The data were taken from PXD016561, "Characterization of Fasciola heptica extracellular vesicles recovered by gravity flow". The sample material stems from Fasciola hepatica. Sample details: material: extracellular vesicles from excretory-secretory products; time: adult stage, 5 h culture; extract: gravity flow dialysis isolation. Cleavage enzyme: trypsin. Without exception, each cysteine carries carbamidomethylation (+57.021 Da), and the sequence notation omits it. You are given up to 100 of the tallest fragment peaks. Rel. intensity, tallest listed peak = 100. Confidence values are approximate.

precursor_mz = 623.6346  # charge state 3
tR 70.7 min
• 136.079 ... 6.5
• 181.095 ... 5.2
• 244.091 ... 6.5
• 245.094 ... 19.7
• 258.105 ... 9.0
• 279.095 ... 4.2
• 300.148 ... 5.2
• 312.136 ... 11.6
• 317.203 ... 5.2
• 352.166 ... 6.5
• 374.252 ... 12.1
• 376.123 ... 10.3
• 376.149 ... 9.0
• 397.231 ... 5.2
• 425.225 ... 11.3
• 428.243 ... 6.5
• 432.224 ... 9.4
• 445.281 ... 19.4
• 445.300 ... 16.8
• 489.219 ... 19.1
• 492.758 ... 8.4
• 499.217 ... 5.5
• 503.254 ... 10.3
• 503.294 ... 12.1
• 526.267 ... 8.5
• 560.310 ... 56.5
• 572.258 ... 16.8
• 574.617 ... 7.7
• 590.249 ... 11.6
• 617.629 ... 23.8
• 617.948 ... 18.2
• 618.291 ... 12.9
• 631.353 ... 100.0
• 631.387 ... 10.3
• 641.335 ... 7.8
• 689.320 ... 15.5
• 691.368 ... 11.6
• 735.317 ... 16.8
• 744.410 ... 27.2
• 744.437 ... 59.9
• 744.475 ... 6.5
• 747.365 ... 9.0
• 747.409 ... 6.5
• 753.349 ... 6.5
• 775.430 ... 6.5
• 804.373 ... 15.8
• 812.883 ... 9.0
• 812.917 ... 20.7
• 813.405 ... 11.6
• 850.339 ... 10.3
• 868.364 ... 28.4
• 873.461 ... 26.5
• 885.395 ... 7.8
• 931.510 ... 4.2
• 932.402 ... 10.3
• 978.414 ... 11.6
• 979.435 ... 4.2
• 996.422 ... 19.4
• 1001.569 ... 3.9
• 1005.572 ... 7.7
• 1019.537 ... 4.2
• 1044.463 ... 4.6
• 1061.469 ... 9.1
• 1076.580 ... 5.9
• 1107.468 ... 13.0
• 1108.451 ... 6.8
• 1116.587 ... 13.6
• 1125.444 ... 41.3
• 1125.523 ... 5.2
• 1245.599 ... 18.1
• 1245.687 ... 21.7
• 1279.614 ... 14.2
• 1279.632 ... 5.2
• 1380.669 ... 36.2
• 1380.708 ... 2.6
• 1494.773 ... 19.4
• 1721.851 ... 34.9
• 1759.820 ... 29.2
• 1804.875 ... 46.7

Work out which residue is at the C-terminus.
K (lysine).

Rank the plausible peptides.
M(ox)PMLTYDQELADAARK (99%)

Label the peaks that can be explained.
631.353  y6
744.437  y7
560.310  y5
1125.444  b9
1380.669  y12
1721.851  y15
868.364  b7
617.629  prec-H2O^3
812.917  y14^2
245.094  b2
445.281  y4
996.422  b8
489.219  b4
617.948  prec-NH3^3
735.317  b6-H2O
572.258  b5-H2O
1107.468  b9-H2O
374.252  y3
312.136  b3-CH4SO
978.414  b8-H2O
850.339  b7-H2O
526.267  b5-CH4SO
492.758  y9-NH3^2
1108.451  b9-NH3
244.091  internal-DQ
428.243  y8-H2O^2
1279.632  y11

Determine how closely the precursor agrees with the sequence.
The theoretical m/z is 623.6342, which gives an error of +0.6 ppm.

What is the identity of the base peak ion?
m/z 631.353 represents y6, namely the last 6 residues (ADAARK), charge 1+.